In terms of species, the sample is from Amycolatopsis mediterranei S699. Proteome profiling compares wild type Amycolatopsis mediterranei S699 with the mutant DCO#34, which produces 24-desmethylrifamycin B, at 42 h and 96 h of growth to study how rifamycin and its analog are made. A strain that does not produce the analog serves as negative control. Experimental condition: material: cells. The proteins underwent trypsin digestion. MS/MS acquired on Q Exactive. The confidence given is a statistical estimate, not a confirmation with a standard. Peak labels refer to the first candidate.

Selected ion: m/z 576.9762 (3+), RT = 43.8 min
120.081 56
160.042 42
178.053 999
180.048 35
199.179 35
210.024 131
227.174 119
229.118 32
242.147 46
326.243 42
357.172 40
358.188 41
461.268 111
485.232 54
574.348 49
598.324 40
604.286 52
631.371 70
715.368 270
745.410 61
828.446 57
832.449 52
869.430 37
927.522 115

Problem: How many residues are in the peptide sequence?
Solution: 17 residues in total.

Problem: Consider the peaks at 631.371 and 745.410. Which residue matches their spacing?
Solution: The residue mass of asparagine (N) is 114.043, which matches the gap of 114.039.

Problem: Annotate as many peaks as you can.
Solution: y5 at 461.268 | y6 +L at 574.348 | y7 +G at 631.371 | y8 +N at 745.410 | y9 +S at 832.449 | b2 +LQ at 242.147 | b4 +NE at 485.232 | b5 +L at 598.324

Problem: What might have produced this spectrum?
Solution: LQNELLDASNGLGASVK [99%]

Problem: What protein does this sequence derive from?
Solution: Small ribosomal subunit protein uS7 (rpsG, A0A9R0U656), residues 120 to 136.

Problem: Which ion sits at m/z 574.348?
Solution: Ion: y6. m/z: 574.348. Corresponds to the last 6 residues (LGASVK), charge 1+.

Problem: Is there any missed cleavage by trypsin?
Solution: No missed sites.

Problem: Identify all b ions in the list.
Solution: b2, b4 and b5.